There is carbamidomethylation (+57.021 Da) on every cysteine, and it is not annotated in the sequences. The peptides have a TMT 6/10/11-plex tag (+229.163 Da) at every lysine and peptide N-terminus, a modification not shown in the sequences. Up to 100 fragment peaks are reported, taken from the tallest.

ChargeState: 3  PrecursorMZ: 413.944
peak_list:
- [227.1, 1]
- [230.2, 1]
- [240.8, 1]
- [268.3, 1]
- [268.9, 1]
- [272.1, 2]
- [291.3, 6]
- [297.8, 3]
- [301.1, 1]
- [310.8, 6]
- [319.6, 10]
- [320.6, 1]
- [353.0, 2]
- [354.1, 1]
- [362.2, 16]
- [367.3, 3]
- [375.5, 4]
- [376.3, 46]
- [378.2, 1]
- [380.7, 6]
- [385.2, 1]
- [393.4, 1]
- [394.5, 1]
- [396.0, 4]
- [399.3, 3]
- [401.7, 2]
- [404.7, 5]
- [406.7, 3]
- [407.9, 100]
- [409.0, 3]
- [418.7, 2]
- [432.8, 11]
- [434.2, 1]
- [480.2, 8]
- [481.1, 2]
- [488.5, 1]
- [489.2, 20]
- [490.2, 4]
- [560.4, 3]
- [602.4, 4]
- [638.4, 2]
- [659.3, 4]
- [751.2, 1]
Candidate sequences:
#1 IHTGLLK (weak)
#2 HLTGIIK (very weak)
Precursor neutral mass: 1238.810 Da
Ions assigned under the best match: b3++ 291.3, b4++ 319.6, b5-H2O++ 367.3, y1 or b5++ 376.3, y5++ 380.7, prec-H2O+++ 407.9, b6++ 432.8, b2 480.2, b2 iso1 481.1, y2 489.2, y2 iso1 490.2, y3 602.4, b4 638.4, y4 659.3

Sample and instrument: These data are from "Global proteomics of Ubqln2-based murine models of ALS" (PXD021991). Organisms in this study: Homo sapiens and Mus musculus. Recorded for this sample: material: hippocampus; tmt channels: Ubqln2 knockout and wild type littermates mixed; method: TMT10-plex SPS-MS3, Orbitrap Fusion; fraction: 8. Enzymatic digestion was performed using trypsin. Note that fragmentation was by CID. Fragment m/z values are accurate only to about 0.5.